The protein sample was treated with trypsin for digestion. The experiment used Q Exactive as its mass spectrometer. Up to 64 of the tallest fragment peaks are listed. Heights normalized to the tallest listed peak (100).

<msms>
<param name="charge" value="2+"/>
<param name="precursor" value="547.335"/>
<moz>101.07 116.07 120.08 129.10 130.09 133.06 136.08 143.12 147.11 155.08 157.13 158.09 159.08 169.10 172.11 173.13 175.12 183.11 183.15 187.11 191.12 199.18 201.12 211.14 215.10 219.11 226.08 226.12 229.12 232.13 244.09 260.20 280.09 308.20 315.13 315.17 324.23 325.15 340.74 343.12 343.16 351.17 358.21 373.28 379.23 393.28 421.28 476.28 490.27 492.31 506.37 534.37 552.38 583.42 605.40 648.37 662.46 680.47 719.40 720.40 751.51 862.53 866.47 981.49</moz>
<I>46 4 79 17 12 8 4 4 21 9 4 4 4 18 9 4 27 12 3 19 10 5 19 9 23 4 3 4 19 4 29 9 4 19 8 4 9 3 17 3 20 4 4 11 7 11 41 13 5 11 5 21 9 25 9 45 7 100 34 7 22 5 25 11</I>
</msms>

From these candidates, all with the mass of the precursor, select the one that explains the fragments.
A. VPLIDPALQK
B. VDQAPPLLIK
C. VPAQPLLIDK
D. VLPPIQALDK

Answer: B, VDQAPPLLIK.

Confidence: 0.99
Peaks accounted for: {"680.47": "y(6)+", "101.07": "Imm-Q", "421.28": "internal PPLL", "583.42": "y(5)+", "215.10": "b(2)+", "751.51": "y(7)+", "534.37": "internal PPLLI", "147.11": "y(1)+", "343.16": "b(3)+", "308.20": "internal PPL", "187.11": "a(2)+", "129.10": "y(1)-H2O+", "340.74": "y(6)++", "130.09": "y(1)-NH3+", "373.28": "y(3)+", "324.23": "internal PLL", "260.20": "y(2)+", "315.13": "internal DQA", "379.23": "internal APPL", "862.53": "y(8)-NH3+", "315.17": "a(3)+", "325.15": "b(3)-H2O+"}